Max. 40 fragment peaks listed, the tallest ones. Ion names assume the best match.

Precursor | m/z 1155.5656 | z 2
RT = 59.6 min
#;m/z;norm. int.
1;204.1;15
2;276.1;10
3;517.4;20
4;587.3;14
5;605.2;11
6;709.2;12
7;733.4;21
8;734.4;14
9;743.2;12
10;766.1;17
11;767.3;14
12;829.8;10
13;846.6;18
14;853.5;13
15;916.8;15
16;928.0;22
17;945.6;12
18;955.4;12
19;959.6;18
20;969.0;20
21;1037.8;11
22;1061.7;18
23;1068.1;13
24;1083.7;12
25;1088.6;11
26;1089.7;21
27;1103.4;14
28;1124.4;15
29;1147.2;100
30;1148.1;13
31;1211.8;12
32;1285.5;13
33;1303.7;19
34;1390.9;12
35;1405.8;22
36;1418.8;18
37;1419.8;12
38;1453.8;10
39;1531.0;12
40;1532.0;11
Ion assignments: y6 733.4; y4 517.4; y11 1303.7; y12 1418.8; y8 959.6; y7 846.6; b6-18 587.3; y15^2+ 853.5; y12 iso1 1419.8; y9 1088.6; b6 605.2; y2 276.1
Proposed sequence: ASSEETSSIDTNELITDLKEK - confident, 99%
Formula: C95H160N24O42; Calculated monoisotopic mass: 2309.1122 Da; Mass error: +1.9 ppm; Explained intensity: 28%; Backbone bonds with an ion: 9 of 20; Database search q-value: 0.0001; Order not fixed by the main ion series: A1-T6, S7-I9, T11-N12, T16-D17, L18-K19, E20-K21

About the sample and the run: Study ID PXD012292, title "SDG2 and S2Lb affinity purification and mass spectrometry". Sample source (organism): Arabidopsis thaliana. The sample: material: seedlings; time: 10 days old. Enzymatic digestion was performed using trypsin. Run on Orbitrap Fusion. Low-resolution MS/MS; allow 0.5 m/z on fragment masses.